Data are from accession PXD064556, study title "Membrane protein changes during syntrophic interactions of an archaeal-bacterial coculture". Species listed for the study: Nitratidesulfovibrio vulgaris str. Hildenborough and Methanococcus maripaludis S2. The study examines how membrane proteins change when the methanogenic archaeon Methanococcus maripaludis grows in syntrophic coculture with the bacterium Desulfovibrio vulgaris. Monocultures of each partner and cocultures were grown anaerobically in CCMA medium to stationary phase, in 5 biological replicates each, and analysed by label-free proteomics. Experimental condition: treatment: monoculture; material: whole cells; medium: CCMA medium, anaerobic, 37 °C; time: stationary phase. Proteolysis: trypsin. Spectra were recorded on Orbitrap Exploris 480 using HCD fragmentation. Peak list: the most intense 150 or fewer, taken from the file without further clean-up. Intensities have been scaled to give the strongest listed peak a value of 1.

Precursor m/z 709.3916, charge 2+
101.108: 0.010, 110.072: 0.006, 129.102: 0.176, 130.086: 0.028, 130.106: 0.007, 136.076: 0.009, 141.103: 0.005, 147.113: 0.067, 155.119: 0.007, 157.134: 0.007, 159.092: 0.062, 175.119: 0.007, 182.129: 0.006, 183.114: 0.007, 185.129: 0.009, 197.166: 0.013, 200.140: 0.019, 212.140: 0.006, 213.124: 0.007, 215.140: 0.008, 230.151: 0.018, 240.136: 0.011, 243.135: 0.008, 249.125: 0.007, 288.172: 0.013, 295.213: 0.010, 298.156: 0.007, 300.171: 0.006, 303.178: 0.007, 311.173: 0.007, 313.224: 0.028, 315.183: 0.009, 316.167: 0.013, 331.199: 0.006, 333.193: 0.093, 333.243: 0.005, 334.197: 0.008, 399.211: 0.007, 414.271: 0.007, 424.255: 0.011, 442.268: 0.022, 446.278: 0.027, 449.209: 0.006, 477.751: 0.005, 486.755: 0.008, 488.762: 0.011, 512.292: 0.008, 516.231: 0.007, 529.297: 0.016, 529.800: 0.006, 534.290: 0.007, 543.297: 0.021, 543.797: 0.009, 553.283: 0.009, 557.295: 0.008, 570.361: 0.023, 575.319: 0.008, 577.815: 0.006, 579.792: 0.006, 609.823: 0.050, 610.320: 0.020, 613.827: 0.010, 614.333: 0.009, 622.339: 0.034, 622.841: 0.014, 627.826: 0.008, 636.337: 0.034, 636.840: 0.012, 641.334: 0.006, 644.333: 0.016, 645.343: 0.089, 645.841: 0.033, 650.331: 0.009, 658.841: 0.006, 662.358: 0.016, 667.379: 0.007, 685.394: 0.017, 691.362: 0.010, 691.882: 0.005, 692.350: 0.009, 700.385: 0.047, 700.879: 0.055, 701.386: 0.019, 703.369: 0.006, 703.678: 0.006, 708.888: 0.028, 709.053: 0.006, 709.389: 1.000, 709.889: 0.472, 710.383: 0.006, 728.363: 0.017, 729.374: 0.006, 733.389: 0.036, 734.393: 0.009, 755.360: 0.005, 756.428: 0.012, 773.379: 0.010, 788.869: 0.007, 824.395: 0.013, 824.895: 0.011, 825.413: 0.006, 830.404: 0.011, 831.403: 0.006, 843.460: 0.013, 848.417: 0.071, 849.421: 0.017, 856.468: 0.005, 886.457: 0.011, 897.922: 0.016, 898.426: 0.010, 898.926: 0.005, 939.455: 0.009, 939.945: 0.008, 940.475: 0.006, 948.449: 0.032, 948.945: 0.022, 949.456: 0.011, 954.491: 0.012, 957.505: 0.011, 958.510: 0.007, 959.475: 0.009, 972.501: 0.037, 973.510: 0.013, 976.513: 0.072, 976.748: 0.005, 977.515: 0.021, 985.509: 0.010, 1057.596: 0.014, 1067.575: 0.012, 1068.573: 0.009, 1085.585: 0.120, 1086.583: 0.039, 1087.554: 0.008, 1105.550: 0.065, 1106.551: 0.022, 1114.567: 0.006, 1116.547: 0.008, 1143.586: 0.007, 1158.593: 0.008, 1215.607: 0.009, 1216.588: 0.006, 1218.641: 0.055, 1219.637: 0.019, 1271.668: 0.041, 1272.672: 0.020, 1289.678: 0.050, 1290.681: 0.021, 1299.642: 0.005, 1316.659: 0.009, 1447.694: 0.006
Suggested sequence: KALEKDASELWK
P(correct): 99%
Close rivals: n/a
Monoisotopic mass: 1416.7613 Da | Intensity explained: 83% | Bonds covered: 11 of 11 | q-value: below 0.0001 | Organism: Methanococcus maripaludis | Order not shown by the fragments: none
Identified fragments: 101.108 -> a1, 129.102 -> y1-H2O, 130.086 -> y1-NH3, 130.106 -> y1-H2O iso1, 147.113 -> y1, 157.134 -> internal AL-CO, 159.092 -> W immonium, 182.129 -> b2-H2O, 183.114 -> b2-NH3, 185.129 -> internal AL, 200.140 -> b2, 215.140 -> internal LE-CO, 243.135 -> internal LE, 295.213 -> b3-H2O, 300.171 -> internal LW, 313.224 -> b3, 315.183 -> y2-H2O, 316.167 -> y2-NH3, 333.193 -> y2, 334.197 -> y2 iso1, 414.271 -> a4, 424.255 -> b4-H2O, 442.268 -> b4, 446.278 -> y3, 477.751 -> b9-H2O 2+, 486.755 -> b9 2+, 488.762 -> y8 2+, 534.290 -> b10-H2O 2+, 543.297 -> b10 2+, 543.797 -> b10 2+ iso1, 553.283 -> y9 2+, 570.361 -> b5, 575.319 -> y4, 609.823 -> y10 2+, 610.320 -> y10 2+ iso1, 627.826 -> b11-NH3 2+, 636.337 -> b11 2+, 636.840 -> b11 2+ iso1, 645.343 -> y11 2+, 645.841 -> y11 2+ iso1, 662.358 -> y5, 667.379 -> b6-H2O, 685.394 -> b6, 700.385 -> precursor-H2O 2+, 700.879 -> precursor-NH3 2+, 701.386 -> precursor-NH3 2+ iso1, 709.389 -> precursor 2+, 709.889 -> precursor 2+ iso1, 733.389 -> y6, 734.393 -> y6 iso1, 756.428 -> b7, 830.404 -> y7-H2O, 831.403 -> y7-H2O iso1, 843.460 -> b8, 848.417 -> y7, 849.421 -> y7 iso1, 954.491 -> b9-H2O, 972.501 -> b9, 973.510 -> b9 iso1, 976.513 -> y8, 977.515 -> y8 iso1, 1057.596 -> a10, 1067.575 -> b10-H2O, 1068.573 -> b10-H2O iso1, 1085.585 -> b10, 1086.583 -> b10 iso1, 1087.554 -> y9-H2O, 1105.550 -> y9, 1106.551 -> y9 iso1, 1218.641 -> y10, 1219.637 -> y10 iso1, 1271.668 -> b11, 1272.672 -> b11 iso1, 1289.678 -> y11, 1290.681 -> y11 iso1
Looks chimeric with: TKTFAEMTTEEKSEISHR (3+, m/z 709.01): 175.119 -> y1, 230.151 -> b2, 331.199 -> b3, 399.211 -> y3, 512.292 -> y4, 641.334 -> y5, 856.468 -> y7, 985.509 -> y8, 1215.607 -> y10, 1447.694 -> y12